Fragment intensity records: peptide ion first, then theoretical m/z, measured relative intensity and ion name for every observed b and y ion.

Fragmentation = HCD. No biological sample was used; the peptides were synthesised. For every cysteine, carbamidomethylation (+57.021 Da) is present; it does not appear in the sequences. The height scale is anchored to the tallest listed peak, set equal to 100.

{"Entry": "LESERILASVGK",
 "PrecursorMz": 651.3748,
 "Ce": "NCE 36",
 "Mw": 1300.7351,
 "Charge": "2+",
 "msms": [[147.1128, 27, "y1"], [204.1343, 100, "y2"], [243.1339, 14, "b2"], [303.2027, 15, "y3"], [330.1660, 1, "b3"], [364.7005, 1, "b6^2+"], [390.2347, 14, "y4"], [456.7611, 3, "b8^2+"], [461.2718, 11, "y5"], [530.3115, 10, "y10^2+"], [574.3559, 5, "y6"], [594.8328, 6, "y11^2+"], [615.3097, 14, "b5"], [687.4399, 2, "y7"], [728.3937, 12, "b6"], [841.4778, 17, "b7"], [843.5411, 2, "y8"], [912.5149, 25, "b8"], [972.5837, 8, "y9"], [999.5469, 62, "b9"], [1059.6157, 18, "y10"], [1098.6154, 25, "b10"], [1155.6368, 20, "b11"], [1188.6583, 7, "y11"]]}

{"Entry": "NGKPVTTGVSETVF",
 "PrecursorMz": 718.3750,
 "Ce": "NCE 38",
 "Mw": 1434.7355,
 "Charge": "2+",
 "msms": [[166.0863, 72, "y1"], [265.1547, 31, "y2"], [300.1666, 29, "b3"], [378.2060, 25, "b8^2+"], [397.2194, 8, "b4"], [427.7402, 13, "b9^2+"], [471.2562, 17, "b10^2+"], [496.2878, 50, "b5"], [597.3355, 28, "b6"], [698.3832, 29, "b7"], [755.4046, 100, "b8"], [854.4730, 99, "b9"], [941.5051, 22, "b10"], [1070.5476, 17, "b11"], [1171.5953, 13, "b12"]]}

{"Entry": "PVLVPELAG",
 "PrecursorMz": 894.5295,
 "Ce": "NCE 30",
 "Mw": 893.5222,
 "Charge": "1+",
 "msms": [[197.1284, 34, "b2"], [260.1605, 9, "y3"], [310.2125, 100, "b3"], [389.2031, 2, "y4"], [409.2809, 32, "b4"], [486.2558, 68, "y5"], [506.3337, 3, "b5"], [585.3243, 6, "y6"], [635.3763, 4, "b6"], [748.4603, 4, "b7"], [819.4974, 2, "b8"]]}

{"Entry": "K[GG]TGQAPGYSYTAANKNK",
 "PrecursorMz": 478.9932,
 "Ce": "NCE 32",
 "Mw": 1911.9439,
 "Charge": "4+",
 "msms": [[131.0815, 5, "y2^2+"], [147.1128, 22, "y1"], [261.1557, 24, "y2"], [265.1401, 8, "b4^2+"], [323.1876, 8, "y6^2+"], [344.1928, 17, "b2"], [373.7114, 7, "y7^2+"], [389.2507, 14, "y3"], [401.2143, 8, "b3"], [438.5543, 44, "y12^3+"], [455.2431, 13, "y8^2+"], [498.7591, 24, "y9^2+"], [503.2936, 21, "y4"], [529.2729, 100, "b4"], [574.3307, 38, "y5"], [580.2908, 26, "y10^2+"], [584.2751, 12, "b10^2+"], [600.3100, 67, "b5"], [608.8015, 43, "y11^2+"], [645.3679, 51, "y6"], [657.3279, 93, "y12^2+"], [746.4155, 45, "y7"], [754.3842, 9, "b7"], [909.4789, 20, "y8"], [996.5109, 34, "y9"], [1216.5957, 11, "y11"]]}

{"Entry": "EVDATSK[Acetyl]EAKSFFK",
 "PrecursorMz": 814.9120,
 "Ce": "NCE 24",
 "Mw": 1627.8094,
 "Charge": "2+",
 "msms": [[147.1128, 25, "y1"], [229.1183, 12, "b2"], [294.1812, 42, "y2"], [344.1452, 19, "b3"], [387.1874, 3, "b7^2+"], [415.1823, 12, "b4"], [441.2496, 13, "y3"], [516.2300, 14, "b5"], [528.2817, 44, "y4"], [557.3006, 4, "y9^2+"], [607.8244, 18, "y10^2+"], [643.3430, 70, "y11^2+"], [656.3766, 16, "y5"], [700.8564, 100, "y12^2+"], [727.4138, 21, "y6"], [750.3907, 19, "y13^2+"], [773.3676, 5, "b7"], [856.4564, 31, "y7"], [902.4102, 11, "b8"], [973.4473, 13, "b9"], [1026.5619, 24, "y8"], [1101.5422, 4, "b10"], [1113.5939, 65, "y9"], [1188.5742, 13, "b11"], [1214.6416, 54, "y10"], [1285.6787, 16, "y11"], [1335.6427, 13, "b12"], [1400.7056, 38, "y12"], [1482.7111, 19, "b13"]]}

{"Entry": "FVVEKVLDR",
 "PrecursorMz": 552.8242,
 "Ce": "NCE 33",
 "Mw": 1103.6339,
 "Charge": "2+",
 "msms": [[175.1190, 36, "y1"], [247.1441, 58, "b2"], [290.1459, 5, "y2"], [315.7003, 7, "y5^2+"], [346.2125, 8, "b3"], [380.2216, 7, "y6^2+"], [403.2299, 15, "y3"], [429.7558, 47, "y7^2+"], [475.2551, 5, "b4"], [479.2900, 22, "y8^2+"], [502.2984, 33, "y4"], [603.3501, 2, "b5"], [630.3933, 44, "y5"], [702.4185, 5, "b6"], [759.4359, 63, "y6"], [858.5043, 100, "y7"], [930.5295, 6, "b8"], [957.5728, 6, "y8"]]}

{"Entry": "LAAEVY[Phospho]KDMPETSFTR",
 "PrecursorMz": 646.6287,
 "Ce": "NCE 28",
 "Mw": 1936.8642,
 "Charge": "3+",
 "msms": [[175.1190, 2, "y1"], [185.1284, 36, "b2"], [256.1656, 11, "b3"], [385.2082, 4, "b4"], [419.2087, 32, "y7^2+"], [423.2350, 3, "y3"], [485.7177, 5, "b8^2+"], [510.2671, 10, "y4"], [606.2899, 6, "y10^2+"], [611.3148, 20, "y5"], [727.8047, 29, "y11^2+"], [740.3574, 11, "y6"], [777.3389, 44, "y12^2+"], [837.4101, 53, "y7"], [841.8602, 24, "y13^2+"], [877.3788, 100, "y14^2+"], [912.8973, 44, "y15^2+"], [968.4506, 12, "y8"], [970.4282, 11, "b8"], [1083.4775, 10, "y9"], [1101.4686, 11, "b9"], [1211.5725, 4, "y10"]]}

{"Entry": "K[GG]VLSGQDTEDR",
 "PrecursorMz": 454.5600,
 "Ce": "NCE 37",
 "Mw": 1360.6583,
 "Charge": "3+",
 "msms": [[175.1190, 79, "y1"], [260.6217, 4, "y4^2+"], [271.6685, 2, "b4^2+"], [290.1459, 69, "y2"], [342.2136, 34, "b2"], [419.1885, 68, "y3"], [455.2976, 43, "b3"], [520.2361, 100, "y4"], [542.3297, 15, "b4"], [599.3511, 16, "b5"], [635.2631, 98, "y5"], [727.4097, 3, "b6"], [763.3217, 4, "y6"], [820.3431, 8, "y7"], [842.4366, 2, "b7"], [907.3752, 12, "y8"], [1020.4592, 1, "y9"]]}

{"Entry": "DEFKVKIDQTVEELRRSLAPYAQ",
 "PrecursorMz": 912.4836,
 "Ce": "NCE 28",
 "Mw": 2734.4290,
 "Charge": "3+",
 "msms": [[147.0764, 16, "y1"], [218.1135, 5, "y2"], [245.0768, 28, "b2"], [392.1452, 16, "b3"], [478.2296, 12, "y4"], [520.2402, 14, "b4"], [549.2667, 2, "y5"], [587.8382, 7, "y10^2+"], [619.3086, 35, "b5"], [652.3595, 7, "y11^2+"], [747.4036, 7, "b6"], [816.9388, 5, "y14^2+"], [860.4876, 7, "b7"], [880.9681, 28, "y15^2+"], [938.4816, 26, "y16^2+"], [975.5146, 7, "b8"], [995.0236, 51, "y17^2+"], [1059.0712, 100, "y18^2+"], [1108.6053, 79, "y19^2+"], [1172.6528, 16, "y20^2+"], [1246.1870, 2, "y21^2+"]]}

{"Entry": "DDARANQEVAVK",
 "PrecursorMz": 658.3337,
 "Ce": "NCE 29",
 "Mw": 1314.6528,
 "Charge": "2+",
 "msms": [[147.1128, 23, "y1"], [246.1812, 7, "y2"], [317.2183, 7, "y3"], [416.2867, 8, "y4"], [450.6939, 10, "b8^2+"], [500.2281, 20, "b9^2+"], [535.7467, 18, "b10^2+"], [543.3067, 100, "y10^2+"], [600.8202, 18, "y11^2+"], [900.3806, 9, "b8"], [999.4490, 6, "b9"], [1070.4861, 42, "b10"], [1169.5546, 20, "b11"]]}

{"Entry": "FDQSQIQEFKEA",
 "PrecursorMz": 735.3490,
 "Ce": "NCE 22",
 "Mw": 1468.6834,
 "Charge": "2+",
 "msms": [[219.0975, 24, "y2"], [263.1026, 29, "b2"], [347.1925, 98, "y3"], [391.1612, 45, "b3"], [478.1932, 20, "b4"], [494.2609, 59, "y4"], [604.3013, 57, "y10^2+"], [606.2518, 39, "b5"], [623.3035, 58, "y5"], [626.3038, 8, "b10^2+"], [661.8148, 8, "y11^2+"], [690.8251, 100, "b11^2+"], [719.3359, 52, "b6"], [751.3621, 72, "y6"], [847.3945, 26, "b7"], [864.4462, 46, "y7"], [976.4371, 30, "b8"], [992.5048, 19, "y8"], [1079.5367, 45, "y9"], [1123.5055, 34, "b9"], [1207.5953, 11, "y10"], [1251.6005, 12, "b10"], [1322.6223, 6, "y11"]]}

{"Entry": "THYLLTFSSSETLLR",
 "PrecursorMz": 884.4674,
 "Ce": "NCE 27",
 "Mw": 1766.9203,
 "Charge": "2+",
 "msms": [[175.1190, 12, "y1"], [239.1139, 100, "b2"], [402.1772, 87, "b3"], [502.3347, 6, "y4"], [515.2612, 48, "b4"], [628.3453, 44, "b5"], [718.4094, 6, "y6"], [729.3930, 11, "b6"], [805.4414, 24, "y7"], [833.9436, 14, "y14^2+"], [876.4614, 11, "b7"], [892.4734, 43, "y8"], [963.4935, 5, "b8"], [1039.5419, 52, "y9"], [1140.5895, 89, "y10"], [1253.6736, 66, "y11"], [1366.7577, 53, "y12"], [1529.8210, 85, "y13"]]}